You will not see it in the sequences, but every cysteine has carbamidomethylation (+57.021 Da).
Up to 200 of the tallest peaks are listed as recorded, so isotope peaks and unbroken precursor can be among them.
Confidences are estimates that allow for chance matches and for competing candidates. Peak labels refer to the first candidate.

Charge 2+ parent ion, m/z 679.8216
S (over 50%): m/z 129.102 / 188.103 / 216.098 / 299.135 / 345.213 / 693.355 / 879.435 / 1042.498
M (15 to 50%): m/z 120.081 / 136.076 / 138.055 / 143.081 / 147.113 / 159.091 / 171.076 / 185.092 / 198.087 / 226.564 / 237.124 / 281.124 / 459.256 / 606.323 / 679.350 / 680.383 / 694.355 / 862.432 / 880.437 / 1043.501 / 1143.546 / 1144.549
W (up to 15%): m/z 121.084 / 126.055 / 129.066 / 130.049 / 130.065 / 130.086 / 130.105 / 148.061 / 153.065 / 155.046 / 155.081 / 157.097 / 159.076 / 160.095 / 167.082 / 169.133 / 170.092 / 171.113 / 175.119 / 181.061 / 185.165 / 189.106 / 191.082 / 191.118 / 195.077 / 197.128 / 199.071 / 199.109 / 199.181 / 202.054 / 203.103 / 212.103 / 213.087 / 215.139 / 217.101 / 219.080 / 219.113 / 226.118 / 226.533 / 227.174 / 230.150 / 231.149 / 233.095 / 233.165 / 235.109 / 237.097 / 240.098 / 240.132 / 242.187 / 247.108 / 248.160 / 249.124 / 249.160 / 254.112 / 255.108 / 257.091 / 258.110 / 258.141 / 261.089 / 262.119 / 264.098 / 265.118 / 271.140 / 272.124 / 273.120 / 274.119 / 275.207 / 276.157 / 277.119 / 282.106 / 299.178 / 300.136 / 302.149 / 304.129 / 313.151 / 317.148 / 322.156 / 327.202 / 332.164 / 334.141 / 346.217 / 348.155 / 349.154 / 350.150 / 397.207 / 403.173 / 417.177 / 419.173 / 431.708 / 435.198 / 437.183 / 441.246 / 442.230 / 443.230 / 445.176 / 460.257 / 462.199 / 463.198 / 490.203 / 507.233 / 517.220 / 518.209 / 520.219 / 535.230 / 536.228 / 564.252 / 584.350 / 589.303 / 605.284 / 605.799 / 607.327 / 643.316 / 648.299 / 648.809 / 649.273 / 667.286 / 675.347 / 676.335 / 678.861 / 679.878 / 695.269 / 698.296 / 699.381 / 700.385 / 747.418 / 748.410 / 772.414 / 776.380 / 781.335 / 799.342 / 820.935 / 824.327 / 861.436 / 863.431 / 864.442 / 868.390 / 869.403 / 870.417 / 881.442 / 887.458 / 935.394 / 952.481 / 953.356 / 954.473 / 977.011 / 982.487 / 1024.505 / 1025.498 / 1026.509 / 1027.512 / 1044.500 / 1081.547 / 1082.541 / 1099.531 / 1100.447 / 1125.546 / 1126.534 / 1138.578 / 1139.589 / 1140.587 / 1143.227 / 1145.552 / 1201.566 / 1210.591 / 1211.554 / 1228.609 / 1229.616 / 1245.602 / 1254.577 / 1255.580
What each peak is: [(147.113, "y1"), (248.160, "y2"), (345.213, "y3"), (459.256, "y4"), (606.323, "y5"), (693.355, "y6"), (879.435, "y7"), (1042.498, "y8"), (1143.546, "y9"), (216.098, "b2"), (317.148, "b3"), (129.102, "y1-H2O"), (130.086, "y1-NH3"), (230.150, "y2-H2O"), (327.202, "y3-H2O"), (441.246, "y4-H2O"), (442.230, "y4-NH3"), (589.303, "y5-NH3"), (675.347, "y6-H2O"), (676.335, "y6-NH3"), (431.708, "y7-NH3(2+)"), (198.087, "b2-H2O"), (199.071, "b2-NH3"), (299.135, "b3-H2O"), (462.199, "b4-H2O"), (188.103, "a2"), (171.113, "internal-PT-CO"), (185.092, "internal-TT-H2O"), (199.109, "internal-PT"), (203.103, "internal-TT"), (212.103, "internal-NP"), (235.109, "internal-SF"), (237.124, "internal-TY-CO"), (247.108, "internal-TY-H2O"), (262.119, "internal-FN"), (265.118, "internal-TY"), (274.119, "internal-WS"), (313.151, "internal-NPT"), (322.156, "internal-YW-CO"), (350.150, "internal-YW"), (419.173, "internal-YWS-H2O"), (437.183, "internal-YWS"), (535.230, "internal-WSFN"), (120.081, "imm F"), (136.076, "imm Y"), (159.091, "imm W"), (121.084, "imm F iso1"), (160.095, "imm W iso1"), (189.106, "a2 iso1"), (217.101, "b2 iso1"), (249.160, "y2 iso1"), (300.136, "b3-H2O iso1"), (346.217, "y3 iso1"), (443.230, "y4-NH3 iso1"), (460.257, "y4 iso1"), (463.198, "b4-H2O iso1"), (607.327, "y5 iso1"), (694.355, "y6 iso1"), (880.437, "y7 iso1"), (881.442, "y7 iso2"), (1043.501, "y8 iso1"), (1044.500, "y8 iso2"), (1144.549, "y9 iso1"), (1145.552, "y9 iso2")]
First choice: NTTYWSFNPTK
Probability: 99%
Modifications: none
Formula: C63H87N15O19
Theoretical neutral mass: 1357.6303 Da
Error: -1.2 ppm
Explained intensity: 62%
Backbone bonds with an ion: 9 of 10
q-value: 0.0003
Species: Fervidobacterium pennivorans

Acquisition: The sample analysed here came from Fervidobacterium pennivorans DSM 9078. Sample conditions: strain: DSM 9078; genome: CP003260. Proteins were subjected to digestion with trypsin. Instrument: Orbitrap Exploris 480.